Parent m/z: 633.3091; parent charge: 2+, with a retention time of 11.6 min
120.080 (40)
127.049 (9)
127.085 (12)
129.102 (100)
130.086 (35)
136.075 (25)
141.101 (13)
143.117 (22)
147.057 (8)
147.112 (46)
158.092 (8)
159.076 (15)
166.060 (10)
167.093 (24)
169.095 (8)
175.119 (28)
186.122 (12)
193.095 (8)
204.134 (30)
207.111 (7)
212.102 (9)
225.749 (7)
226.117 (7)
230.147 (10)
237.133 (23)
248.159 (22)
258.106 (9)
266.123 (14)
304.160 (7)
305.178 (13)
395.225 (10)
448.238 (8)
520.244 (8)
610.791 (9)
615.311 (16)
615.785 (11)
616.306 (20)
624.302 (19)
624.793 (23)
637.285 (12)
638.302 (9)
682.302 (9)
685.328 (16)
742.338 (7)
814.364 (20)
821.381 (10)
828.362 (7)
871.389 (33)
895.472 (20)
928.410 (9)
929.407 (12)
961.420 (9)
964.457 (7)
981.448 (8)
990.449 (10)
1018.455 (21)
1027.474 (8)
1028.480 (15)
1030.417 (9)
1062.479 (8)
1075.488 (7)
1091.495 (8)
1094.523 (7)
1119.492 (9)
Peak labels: 120.080 is Imm-F, 129.102 is y1-H2O, 130.086 is y1-NH3, 147.112 is y1, 230.147 is y2-H2O, 248.159 is y2, 395.225 is y3, 624.302 is prec-H2O^2, 624.793 is prec-NH3^2, 685.328 is b5, 742.338 is b6, 871.389 is b7, 1018.455 is b8, 1094.523 is y9, 1119.492 is b9
Top candidate: (cam)-NREEVGEFTK (confidence 0.25) or NRE(cam)EVGEFTK (confidence 0.20) or NREE(cam)VGEFTK (confidence 0.20) or NREEVGE(cam)FTK (confidence 0.05)
Precursor neutral mass: 1264.604 Da

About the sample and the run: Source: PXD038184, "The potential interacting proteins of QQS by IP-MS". Species of origin: Arabidopsis thaliana. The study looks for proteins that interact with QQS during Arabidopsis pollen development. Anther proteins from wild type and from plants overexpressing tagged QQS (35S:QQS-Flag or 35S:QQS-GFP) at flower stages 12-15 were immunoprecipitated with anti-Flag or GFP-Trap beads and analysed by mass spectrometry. Sample conditions: material: anthers; time: flower stage 12-15; extract: immunoprecipitate. The protease used was trypsin. For these measurements the instrument was LTQ and fragmentation was done by HCD.